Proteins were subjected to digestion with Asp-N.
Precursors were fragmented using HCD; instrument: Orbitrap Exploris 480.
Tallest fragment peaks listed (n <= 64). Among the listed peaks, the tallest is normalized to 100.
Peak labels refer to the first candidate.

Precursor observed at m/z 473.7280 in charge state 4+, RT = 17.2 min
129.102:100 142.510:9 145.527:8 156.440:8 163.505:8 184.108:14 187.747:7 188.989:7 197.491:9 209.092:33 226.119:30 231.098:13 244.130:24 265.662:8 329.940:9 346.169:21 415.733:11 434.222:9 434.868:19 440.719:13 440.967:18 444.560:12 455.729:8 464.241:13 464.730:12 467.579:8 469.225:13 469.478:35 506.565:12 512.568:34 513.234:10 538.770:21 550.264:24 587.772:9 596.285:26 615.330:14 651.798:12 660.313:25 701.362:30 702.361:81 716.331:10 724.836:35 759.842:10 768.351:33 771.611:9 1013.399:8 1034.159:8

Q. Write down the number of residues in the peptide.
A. 15 amino acid residues.

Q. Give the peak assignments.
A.
226.12  b2-H2O
244.13  b2
346.17  y5++
469.23  precursor-H2O++++
469.48  precursor-NH3++++
512.57  y12+++
538.77  y8++
550.26  y13+++
587.77  y9-NH3++
596.29  y9++
651.80  y10-NH3++
660.31  y10++
724.84  y11++
759.84  y12-NH3++
768.35  y12++

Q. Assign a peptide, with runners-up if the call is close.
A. DKLSEQDKQEARREC(+57.02)
Probability: 0.99

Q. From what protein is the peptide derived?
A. Heat shock protein 70 A1-like (LOC113502431, A0A7E5WI04), residues 556 to 570 (shared; other genes: 1).

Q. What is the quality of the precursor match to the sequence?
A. Theoretical m/z 473.7286; mass error -1.3 ppm.

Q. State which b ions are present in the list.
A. b2.

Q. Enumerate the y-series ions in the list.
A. y5, y8, y9, y10, y11, y12 and y13.